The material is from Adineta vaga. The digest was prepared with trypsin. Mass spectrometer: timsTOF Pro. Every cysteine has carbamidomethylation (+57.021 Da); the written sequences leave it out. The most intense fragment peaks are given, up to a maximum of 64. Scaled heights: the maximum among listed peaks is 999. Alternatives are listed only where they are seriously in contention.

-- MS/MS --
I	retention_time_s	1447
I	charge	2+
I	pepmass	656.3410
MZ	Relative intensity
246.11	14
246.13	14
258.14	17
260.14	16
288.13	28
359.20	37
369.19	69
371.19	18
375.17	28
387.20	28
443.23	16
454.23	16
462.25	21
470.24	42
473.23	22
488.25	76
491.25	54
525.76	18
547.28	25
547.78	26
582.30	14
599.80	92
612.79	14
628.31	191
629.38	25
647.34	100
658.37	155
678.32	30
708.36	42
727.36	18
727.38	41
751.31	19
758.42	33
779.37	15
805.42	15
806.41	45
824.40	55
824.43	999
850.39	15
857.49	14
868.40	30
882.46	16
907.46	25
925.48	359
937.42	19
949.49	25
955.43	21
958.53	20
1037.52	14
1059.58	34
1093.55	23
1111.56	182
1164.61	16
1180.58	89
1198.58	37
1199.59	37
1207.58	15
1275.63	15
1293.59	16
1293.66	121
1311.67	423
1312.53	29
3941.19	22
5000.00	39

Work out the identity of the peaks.
491.25 [y4+]; 628.31 [y5+ +H]; 727.38 [y6+ +V]; 824.43 [y7+ +P]; 925.48 [y8+ +T]; 1111.56 [y9+ +W]; 1198.58 [y10+ +S]; 599.80 [y10++]; 387.20 [b3+ +LSW]; 488.25 [b4+ +T]; 949.49 [b8+]; 258.14 [y2-H2O+]; 473.23 [y4-H2O+]; 806.41 [y7-H2O+]; 907.46 [y8-H2O+]; 454.23 [y8-H2O++]; 1093.55 [y9-H2O+]; 547.28 [y9-H2O++]; 1180.58 [y10-H2O+]; 369.19 [b3-H2O+]; 470.24 [b4-H2O+]; 647.34 [precursor-H2O++]; 1311.67 [precursor+]; 288.13 [internal-WT]; 375.17 [internal-SWT]; 462.25 [internal-PVHQ]; 678.32 [internal-PVHQSE]; 547.78 [y9-H2O++ M+1]; 1199.59 [y10+ M+1]

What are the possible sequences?
#1 LSWTPVHQSEK	99%

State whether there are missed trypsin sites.
None present.